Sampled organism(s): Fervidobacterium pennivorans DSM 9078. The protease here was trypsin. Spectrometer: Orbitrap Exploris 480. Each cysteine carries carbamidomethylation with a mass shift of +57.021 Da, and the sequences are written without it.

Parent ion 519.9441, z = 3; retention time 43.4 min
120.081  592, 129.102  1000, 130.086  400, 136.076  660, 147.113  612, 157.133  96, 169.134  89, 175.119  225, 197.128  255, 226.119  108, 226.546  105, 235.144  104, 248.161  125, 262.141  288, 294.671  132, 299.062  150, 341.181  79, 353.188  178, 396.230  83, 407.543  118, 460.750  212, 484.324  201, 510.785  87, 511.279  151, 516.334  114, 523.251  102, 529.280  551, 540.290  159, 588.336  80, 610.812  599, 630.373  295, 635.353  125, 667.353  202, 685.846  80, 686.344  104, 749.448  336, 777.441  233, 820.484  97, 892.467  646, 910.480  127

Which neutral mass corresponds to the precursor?
Subtract 1.00728 from the m/z and multiply the result by 3: 1556.810 Da.

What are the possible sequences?
[-17.0265]-QIIYHERPVYTR (99%)

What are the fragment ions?
Imm-Y at 136.076 | y1 at 175.119 | a2 at 197.128 | y6++ at 396.230 | y9+++ at 407.543 | y7++ at 460.750 | y8++ at 529.280 | y9++ at 610.812 | y5 at 635.353 | y10++ at 667.353